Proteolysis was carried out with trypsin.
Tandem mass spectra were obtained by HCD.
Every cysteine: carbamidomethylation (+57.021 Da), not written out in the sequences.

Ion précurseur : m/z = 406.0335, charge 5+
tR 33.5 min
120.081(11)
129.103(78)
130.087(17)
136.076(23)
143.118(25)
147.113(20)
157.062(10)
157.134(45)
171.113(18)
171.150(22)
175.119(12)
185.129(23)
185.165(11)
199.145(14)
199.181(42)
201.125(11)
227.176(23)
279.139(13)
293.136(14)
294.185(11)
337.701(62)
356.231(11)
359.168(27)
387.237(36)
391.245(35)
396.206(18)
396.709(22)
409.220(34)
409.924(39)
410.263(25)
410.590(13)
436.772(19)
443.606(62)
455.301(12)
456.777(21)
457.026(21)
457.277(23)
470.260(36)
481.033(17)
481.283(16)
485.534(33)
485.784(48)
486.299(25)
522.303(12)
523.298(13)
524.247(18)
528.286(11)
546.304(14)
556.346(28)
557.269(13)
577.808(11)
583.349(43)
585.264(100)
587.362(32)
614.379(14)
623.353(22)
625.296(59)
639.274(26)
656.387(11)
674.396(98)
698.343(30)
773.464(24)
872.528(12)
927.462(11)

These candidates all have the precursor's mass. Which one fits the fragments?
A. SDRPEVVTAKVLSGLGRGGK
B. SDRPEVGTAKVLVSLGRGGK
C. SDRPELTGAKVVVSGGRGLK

C. Totals of matched b and y ions: 6 for A, 10 for B and 20 for C.

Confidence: almost certain, 99%
Annotation:
m/z 129.103: y1-H2O
m/z 130.087: y1-NH3
m/z 143.118: int(GL-CO)
m/z 147.113: y1
m/z 171.113: int(GL)
m/z 171.150: int(VV-CO)
m/z 199.145: int(VV)
m/z 293.136: b5²⁺
m/z 294.185: y6²⁺
m/z 337.701: y7²⁺
m/z 356.231: int(GAKV)
m/z 359.168: b3
m/z 387.237: y8²⁺
m/z 409.924: y13³⁺
m/z 436.772: y9²⁺
m/z 443.606: y14³⁺
m/z 486.299: y10²⁺
m/z 528.286: b10²⁺
m/z 557.269: a5
m/z 577.808: b11²⁺
m/z 585.264: b5
m/z 587.362: y6
m/z 614.379: y13²⁺
m/z 656.387: y7-H2O
m/z 674.396: y7
m/z 698.343: b6
m/z 773.464: y8
m/z 872.528: y9
m/z 927.462: b9